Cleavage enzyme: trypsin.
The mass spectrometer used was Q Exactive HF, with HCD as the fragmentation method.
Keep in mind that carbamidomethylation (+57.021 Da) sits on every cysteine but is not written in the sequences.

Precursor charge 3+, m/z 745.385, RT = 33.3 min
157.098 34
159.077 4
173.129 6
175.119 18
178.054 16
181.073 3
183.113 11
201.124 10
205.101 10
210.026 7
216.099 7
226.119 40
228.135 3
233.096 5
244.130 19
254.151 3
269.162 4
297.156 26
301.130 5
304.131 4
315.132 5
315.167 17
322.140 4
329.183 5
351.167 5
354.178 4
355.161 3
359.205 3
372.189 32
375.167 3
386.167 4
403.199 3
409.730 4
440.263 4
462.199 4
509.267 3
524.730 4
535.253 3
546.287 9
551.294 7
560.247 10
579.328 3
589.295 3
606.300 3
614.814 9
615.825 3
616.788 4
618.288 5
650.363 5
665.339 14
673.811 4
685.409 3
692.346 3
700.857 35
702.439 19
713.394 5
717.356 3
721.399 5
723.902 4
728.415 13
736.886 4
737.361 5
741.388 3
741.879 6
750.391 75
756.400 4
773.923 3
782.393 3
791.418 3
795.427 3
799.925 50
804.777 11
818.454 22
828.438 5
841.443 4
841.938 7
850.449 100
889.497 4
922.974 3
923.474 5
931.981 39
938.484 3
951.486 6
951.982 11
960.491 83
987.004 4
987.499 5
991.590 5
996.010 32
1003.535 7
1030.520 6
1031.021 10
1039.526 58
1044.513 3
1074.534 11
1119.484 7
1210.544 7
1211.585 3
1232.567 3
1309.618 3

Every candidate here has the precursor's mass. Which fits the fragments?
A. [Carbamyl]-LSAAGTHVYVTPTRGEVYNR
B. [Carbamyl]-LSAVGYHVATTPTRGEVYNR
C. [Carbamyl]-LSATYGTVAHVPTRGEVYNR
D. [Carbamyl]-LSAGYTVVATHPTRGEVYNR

Option D, [Carbamyl]-LSAGYTVVATHPTRGEVYNR.

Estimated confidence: very likely
Interpreted peaks: {"157.098": "b1", "159.077": "int(SA)", "173.129": "int(TV-CO)", "175.119": "y1", "183.113": "int(TV-H2O)", "201.124": "int(TV)", "216.099": "int(SAG)", "226.119": "b2-H2O", "244.130": "b2", "297.156": "b3-H2O", "304.131": "int(GYT-H2O)", "315.167": "b3", "322.140": "int(GYT)", "354.178": "b4-H2O", "372.189": "b4", "535.253": "b5", "546.287": "y9^2+", "551.294": "y4", "606.300": "y10-NH3^2+", "614.814": "y10^2+", "618.288": "b6-H2O", "665.339": "y11^2+", "692.346": "y12-NH3^2+", "700.857": "y12^2+", "717.356": "b7-H2O", "737.361": "y6", "741.388": "y13-H2O^2+", "741.879": "y13-NH3^2+", "750.391": "y13^2+", "791.418": "y14-NH3^2+", "799.925": "y14^2+", "841.443": "y15-H2O^2+", "841.938": "y15-NH3^2+", "850.449": "y15^2+", "922.974": "y16-H2O^2+", "923.474": "y16-NH3^2+", "931.981": "y16^2+", "951.486": "y17-H2O^2+", "951.982": "y17-NH3^2+", "960.491": "y17^2+", "987.004": "y18-H2O^2+", "987.499": "y18-NH3^2+", "996.010": "y18^2+", "1030.520": "b19^2+", "1031.021": "y19-NH3^2+", "1039.526": "y19^2+", "1074.534": "y9-NH3", "1211.585": "y10-NH3"}